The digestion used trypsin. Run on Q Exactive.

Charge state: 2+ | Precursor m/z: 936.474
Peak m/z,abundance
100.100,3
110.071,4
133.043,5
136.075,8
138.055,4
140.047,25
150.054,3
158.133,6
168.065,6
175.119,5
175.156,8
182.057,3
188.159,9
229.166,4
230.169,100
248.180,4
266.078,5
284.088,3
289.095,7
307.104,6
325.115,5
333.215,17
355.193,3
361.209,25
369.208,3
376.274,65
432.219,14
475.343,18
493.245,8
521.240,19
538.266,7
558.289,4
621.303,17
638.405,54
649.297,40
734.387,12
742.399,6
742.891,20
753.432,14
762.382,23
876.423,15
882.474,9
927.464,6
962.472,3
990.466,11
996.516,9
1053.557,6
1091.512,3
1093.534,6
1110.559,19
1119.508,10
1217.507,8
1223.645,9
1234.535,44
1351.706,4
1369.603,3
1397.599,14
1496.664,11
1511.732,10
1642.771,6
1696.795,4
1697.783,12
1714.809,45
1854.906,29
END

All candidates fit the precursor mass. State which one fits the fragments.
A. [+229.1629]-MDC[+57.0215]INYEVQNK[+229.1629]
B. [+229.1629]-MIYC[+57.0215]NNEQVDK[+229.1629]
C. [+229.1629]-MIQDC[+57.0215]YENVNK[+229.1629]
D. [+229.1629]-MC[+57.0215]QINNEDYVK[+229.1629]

The answer is D.

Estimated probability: 0.99
Annotation: 133.043 = immonium C(cam), 136.075 = immonium Y, 230.169 = whole tag, 289.095 = C[+57.0215]Q internal, 333.215 = a1, 361.209 = b1, 376.274 = y1, 475.343 = y2, 493.245 = a2, 521.240 = b2, 621.303 = a3, 638.405 = y3, 649.297 = b3, 734.387 = a4, 753.432 = y4, 762.382 = b4, 876.423 = b5, 882.474 = y5, 927.464 = parent-H2O^2, 962.472 = a6, 990.466 = b6, 996.516 = y6, 1091.512 = a7, 1093.534 = y7-NH3, 1110.559 = y7, 1119.508 = b7, 1217.507 = b8-NH3, 1223.645 = y8, 1234.535 = b8, 1351.706 = y9, 1369.603 = a9, 1397.599 = b9, 1496.664 = b10, 1511.732 = y10